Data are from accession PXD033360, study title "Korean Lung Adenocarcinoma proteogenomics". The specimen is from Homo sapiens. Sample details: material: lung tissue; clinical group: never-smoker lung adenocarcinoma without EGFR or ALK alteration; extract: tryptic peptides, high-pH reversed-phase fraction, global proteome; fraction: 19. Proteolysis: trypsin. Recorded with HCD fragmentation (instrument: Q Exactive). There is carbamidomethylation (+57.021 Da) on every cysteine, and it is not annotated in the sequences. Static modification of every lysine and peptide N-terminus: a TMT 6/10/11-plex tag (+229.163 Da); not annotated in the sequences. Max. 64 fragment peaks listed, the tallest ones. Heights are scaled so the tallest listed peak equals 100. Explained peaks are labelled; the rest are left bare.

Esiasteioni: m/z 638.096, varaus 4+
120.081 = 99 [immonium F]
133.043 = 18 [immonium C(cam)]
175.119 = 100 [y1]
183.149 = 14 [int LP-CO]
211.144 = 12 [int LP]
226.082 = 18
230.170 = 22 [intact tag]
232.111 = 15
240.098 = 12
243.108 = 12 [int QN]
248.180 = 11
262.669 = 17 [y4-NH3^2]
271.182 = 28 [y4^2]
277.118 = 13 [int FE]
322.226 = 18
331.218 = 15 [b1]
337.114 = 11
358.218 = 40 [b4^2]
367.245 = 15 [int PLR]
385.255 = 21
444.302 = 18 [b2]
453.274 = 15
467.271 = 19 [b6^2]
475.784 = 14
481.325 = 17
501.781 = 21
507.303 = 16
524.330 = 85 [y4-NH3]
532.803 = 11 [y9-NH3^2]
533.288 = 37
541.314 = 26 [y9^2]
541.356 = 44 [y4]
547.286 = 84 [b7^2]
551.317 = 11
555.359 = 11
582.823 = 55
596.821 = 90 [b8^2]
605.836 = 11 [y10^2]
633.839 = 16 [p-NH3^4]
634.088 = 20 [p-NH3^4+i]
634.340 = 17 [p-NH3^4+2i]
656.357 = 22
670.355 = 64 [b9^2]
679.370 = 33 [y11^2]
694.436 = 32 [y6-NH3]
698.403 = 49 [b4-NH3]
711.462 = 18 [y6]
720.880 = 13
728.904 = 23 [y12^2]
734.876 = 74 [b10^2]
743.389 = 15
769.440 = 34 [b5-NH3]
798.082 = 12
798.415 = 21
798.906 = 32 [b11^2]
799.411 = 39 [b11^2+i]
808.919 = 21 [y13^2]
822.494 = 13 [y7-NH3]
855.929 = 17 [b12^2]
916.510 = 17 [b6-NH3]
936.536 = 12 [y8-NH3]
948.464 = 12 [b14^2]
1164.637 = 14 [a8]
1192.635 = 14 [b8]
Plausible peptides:
* TIRDAFCVFEQNQGLPLRR, 0.99
Modified residues: only the fixed ones | Elemental formula: C109[13C]4H182N33[15N]O31S | Calculated monoisotopic mass: 2548.3536 Da | Explained intensity: 78% | Bond coverage: 14 of 18 | Taxon: Homo sapiens | Measured neutral mass: 2548.355 Da